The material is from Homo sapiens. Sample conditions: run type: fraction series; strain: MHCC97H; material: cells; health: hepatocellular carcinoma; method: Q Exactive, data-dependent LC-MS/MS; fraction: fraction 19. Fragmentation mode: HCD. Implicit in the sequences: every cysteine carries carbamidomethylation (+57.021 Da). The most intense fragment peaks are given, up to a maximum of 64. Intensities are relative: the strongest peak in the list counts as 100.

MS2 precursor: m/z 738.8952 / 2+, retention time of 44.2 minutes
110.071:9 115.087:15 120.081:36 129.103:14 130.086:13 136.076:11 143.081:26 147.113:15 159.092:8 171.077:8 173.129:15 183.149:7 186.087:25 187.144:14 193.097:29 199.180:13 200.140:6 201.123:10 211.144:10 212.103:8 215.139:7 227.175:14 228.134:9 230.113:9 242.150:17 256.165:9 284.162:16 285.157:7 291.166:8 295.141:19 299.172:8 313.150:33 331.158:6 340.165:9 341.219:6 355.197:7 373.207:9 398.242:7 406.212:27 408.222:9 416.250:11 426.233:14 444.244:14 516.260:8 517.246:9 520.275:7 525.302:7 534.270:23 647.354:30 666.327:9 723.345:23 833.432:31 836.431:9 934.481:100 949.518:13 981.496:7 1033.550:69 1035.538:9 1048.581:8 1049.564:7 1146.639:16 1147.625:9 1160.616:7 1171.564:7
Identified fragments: 115.087 a2 | 129.103 y1-H2O | 130.086 y1-NH3 | 143.081 b2 | 147.113 y1 | 159.092 imm. W | 173.129 int VT-CO | 187.144 int TL-CO | 201.123 int VT | 212.103 b3-H2O | 215.139 int TL | 230.113 b3 | 242.150 int LQ | 313.150 b4-H2O | 331.158 b4 | 373.207 int ASTL | 406.212 y3 | 416.250 a5 | 426.233 b5-H2O | 444.244 b5 | 516.260 y4-H2O | 517.246 y4-NH3 | 525.302 b6-H2O | 534.270 y4 | 647.354 y5 | 833.432 y6 | 934.481 y7 | 1033.550 y8 | 1146.639 y9
Ranked matches:
#1 AASTLVTWLQCVK, 0.99
Mods: only the fixed ones; Elemental formula: C66H109N17O19S; Precursor error: -3.2 ppm; Source protein: Dynein axonemal assembly factor 5 (DNAAF5, Q86Y56); Protein positions: 763-775; Stretches of unproven order: C11-V12
Probably co-isolated: GQIQVILGPMFSGK [z=2] - 186.087 b2 | 291.166 y3 | 299.172 b3 | 666.327 y6 | 723.345 y7 | 836.431 y8 | 949.518 y9 | 1048.581 y10